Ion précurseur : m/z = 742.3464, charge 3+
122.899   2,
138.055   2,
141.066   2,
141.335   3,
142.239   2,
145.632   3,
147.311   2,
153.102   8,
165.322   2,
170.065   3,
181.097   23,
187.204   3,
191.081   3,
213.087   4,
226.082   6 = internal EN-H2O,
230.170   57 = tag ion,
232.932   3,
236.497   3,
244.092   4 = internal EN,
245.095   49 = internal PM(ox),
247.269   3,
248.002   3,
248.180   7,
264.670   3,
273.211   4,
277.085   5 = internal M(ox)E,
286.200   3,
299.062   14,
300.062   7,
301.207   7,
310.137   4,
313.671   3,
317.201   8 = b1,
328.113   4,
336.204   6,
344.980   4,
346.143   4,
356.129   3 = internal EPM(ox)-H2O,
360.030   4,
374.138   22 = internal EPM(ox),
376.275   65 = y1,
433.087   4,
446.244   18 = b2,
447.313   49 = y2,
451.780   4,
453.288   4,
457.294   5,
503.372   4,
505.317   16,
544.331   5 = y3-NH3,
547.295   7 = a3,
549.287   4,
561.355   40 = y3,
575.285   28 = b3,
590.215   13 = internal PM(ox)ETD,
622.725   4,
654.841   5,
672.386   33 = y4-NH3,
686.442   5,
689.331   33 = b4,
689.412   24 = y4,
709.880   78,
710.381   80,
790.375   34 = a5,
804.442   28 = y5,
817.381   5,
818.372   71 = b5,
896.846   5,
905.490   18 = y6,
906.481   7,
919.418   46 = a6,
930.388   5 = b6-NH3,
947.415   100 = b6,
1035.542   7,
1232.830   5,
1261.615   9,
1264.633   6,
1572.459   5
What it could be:
#1 (tmt)-SEENEEPM(ox)ETDQNAK(tmt), probability 0.99
Molecular formula: C84[13C]8H147N21[15N]2O38S
Explained intensity: 65%
Cleavages seen: 12 of 14
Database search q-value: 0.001
Protein's organism: Homo sapiens
Measured neutral mass: 2224.017 Da

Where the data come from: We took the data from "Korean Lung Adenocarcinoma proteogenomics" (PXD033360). The origin of the sample is Homo sapiens. Experimental condition: material: lung tissue; clinical group: never-smoker lung adenocarcinoma without EGFR or ALK alteration; extract: tryptic peptides, high-pH reversed-phase fraction, global proteome; fraction: 19. Proteins were proteolysed with trypsin. The instrument in this experiment was Q Exactive; ions were fragmented by HCD.